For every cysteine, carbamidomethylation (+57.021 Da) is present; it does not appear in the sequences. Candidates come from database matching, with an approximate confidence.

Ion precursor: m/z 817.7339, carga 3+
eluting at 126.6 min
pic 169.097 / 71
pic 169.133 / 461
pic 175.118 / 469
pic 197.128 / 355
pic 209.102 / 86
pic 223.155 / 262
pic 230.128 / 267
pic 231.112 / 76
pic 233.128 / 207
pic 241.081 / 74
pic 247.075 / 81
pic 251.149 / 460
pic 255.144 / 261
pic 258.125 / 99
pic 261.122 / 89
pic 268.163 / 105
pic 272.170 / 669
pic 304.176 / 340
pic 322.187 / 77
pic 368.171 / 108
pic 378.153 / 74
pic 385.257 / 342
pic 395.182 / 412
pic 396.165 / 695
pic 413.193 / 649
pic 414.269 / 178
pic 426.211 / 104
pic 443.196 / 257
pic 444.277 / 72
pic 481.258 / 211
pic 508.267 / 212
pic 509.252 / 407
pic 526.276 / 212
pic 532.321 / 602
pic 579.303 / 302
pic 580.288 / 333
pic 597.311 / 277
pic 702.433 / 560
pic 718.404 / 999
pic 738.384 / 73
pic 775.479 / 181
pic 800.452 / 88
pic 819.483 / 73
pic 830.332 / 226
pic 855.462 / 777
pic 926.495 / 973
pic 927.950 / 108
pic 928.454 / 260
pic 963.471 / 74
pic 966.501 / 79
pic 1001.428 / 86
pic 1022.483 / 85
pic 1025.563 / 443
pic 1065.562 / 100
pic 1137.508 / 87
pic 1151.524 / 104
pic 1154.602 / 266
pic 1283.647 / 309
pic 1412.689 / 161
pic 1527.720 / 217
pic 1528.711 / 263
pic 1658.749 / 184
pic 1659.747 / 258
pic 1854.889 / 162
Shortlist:
#1 QFHLAPVMDEEEVAHWFLPR, 0.99
PTMs: none
Formula: C114H163N29O30S
Theoretical neutral mass: 2450.1841 Da
Precursor mass error: -1.7 ppm
Backbone bonds with an ion: 16 of 19
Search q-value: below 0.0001
Taxon: Homo sapiens
Neutral mass: 2450.180 Da
Ion assignments:
718.404 y5
926.495 y7
855.462 y6
396.165 b3-NH3
272.170 y2
413.193 b3
532.321 y4
175.118 y1
169.133 internal-PV-CO
251.149 internal-HL
1025.563 y8
395.182 b3-H2O
509.252 b4-NH3
197.128 internal-PV
385.257 y3
580.288 b5-NH3
1283.647 y10
579.303 b5-H2O
597.311 b5
1154.602 y9
1528.711 y12 M+1
223.155 internal-HL-CO
255.144 y2-NH3
1659.747 y13 M+1
443.196 internal-PVMD
1527.720 y12
526.276 b4
508.267 b4-H2O
1658.749 y13
1854.889 y15
1412.689 y11
927.950 y15^2
268.163 internal-APV
1151.524 b10-NH3
258.125 b2-H2O
209.102 internal-AH
1022.483 b9-NH3
247.075 internal-MD
322.187 internal-HLA
963.471 y16^2
169.097 internal-AP

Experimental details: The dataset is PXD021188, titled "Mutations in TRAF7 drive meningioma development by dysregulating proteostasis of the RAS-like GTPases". The sample derives from Homo sapiens. Sample details: material: primary meningeal cells; extract: tryptic digest, total proteome. The proteins had been digested by trypsin. Spectrometer: Q Exactive HF.